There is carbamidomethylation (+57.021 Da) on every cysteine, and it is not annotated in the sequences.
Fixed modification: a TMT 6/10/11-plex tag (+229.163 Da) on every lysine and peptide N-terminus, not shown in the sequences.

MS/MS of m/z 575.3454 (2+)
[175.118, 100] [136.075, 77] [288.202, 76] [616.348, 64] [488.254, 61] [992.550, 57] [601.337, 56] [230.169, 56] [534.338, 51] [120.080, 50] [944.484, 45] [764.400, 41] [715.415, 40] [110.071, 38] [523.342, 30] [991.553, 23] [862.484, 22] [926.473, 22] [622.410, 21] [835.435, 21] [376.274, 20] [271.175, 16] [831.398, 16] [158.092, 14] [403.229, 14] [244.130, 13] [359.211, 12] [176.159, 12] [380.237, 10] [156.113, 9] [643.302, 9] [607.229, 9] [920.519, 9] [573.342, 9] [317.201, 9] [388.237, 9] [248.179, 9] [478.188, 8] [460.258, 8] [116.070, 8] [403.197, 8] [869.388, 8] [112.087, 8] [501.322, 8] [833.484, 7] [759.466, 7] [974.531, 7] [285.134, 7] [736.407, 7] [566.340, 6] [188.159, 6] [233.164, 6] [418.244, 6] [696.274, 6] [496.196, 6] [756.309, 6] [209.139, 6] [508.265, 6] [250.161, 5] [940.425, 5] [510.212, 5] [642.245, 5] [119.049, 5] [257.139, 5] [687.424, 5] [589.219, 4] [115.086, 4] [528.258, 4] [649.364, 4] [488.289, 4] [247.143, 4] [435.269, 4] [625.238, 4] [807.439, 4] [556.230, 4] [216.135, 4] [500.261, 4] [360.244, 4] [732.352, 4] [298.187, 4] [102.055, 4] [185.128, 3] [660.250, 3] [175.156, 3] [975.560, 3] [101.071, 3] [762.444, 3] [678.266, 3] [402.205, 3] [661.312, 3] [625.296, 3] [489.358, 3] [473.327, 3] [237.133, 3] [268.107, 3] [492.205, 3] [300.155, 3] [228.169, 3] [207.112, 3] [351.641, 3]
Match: SALDVFLR
Confidence: 99%
Also possible: none found
Mods: only the fixed ones; Precursor mass error: +0.5 ppm; Cleavages seen: 7 of 7; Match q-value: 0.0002; Species: Nematostella vectensis; Neutral mass: 1148.676 Da
Matched peaks:
- imm(R-17), 112.087
- imm(F), 120.080
- y_1-17, 158.092
- y_1, 175.118
- whole tag, 230.169
- y_2-17, 271.175
- y_2, 288.202
- int ALD, 300.155
- b_1, 317.201
- a_2, 360.244
- b_2, 388.237
- y_3-17, 418.244
- y_3, 435.269
- a_3, 473.327
- b_3, 501.322
- y_4, 534.338
- precursor-18(2+), 566.340
- b_4, 616.348
- y_5, 649.364
- a_5, 687.424
- b_5, 715.415
- y_6, 762.444
- y_7, 833.484
- b_6, 862.484
- b_7, 975.560

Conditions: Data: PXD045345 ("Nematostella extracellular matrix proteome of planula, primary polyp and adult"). The sample is from Nematostella vectensis. Sample details: material: decellularized mesoglea (extracellular matrix). For digestion, trypsin was used. Acquired on Q Exactive.